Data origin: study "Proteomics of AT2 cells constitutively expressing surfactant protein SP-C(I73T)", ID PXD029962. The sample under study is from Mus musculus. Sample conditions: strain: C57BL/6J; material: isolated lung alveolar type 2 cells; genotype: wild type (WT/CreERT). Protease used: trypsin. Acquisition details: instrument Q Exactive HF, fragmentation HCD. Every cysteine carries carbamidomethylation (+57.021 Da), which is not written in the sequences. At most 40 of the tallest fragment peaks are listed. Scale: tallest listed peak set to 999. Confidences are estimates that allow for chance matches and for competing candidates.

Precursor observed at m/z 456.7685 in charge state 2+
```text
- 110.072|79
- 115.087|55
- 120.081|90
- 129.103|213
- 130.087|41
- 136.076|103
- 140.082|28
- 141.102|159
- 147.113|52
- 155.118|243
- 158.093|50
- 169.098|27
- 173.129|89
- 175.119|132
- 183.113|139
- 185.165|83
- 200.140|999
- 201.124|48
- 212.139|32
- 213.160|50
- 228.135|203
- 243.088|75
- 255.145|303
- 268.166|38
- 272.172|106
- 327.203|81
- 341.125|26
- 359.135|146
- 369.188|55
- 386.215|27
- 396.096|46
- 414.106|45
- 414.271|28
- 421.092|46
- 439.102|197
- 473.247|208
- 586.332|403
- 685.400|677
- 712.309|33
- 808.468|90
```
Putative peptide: NIVLSNPR (99%)
Theoretical neutral mass: 911.5189 Da | Mass error: +3.9 ppm | Intensity explained: 66% | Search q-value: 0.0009 | Measured neutral mass: 911.522 Da
Fragment matches: y1-NH3 = 158.093; internal LS-CO = 173.129; y1 = 175.119; internal LS-H2O = 183.113; internal IV-CO = 185.165; a2 = 200.140; internal LS = 201.124; internal IV = 213.160; b2 = 228.135; y2-NH3 = 255.145; y2 = 272.172; b3 = 327.203; y3-NH3 = 369.188; y3 = 386.215; y4 = 473.247; y5 = 586.332; y6 = 685.400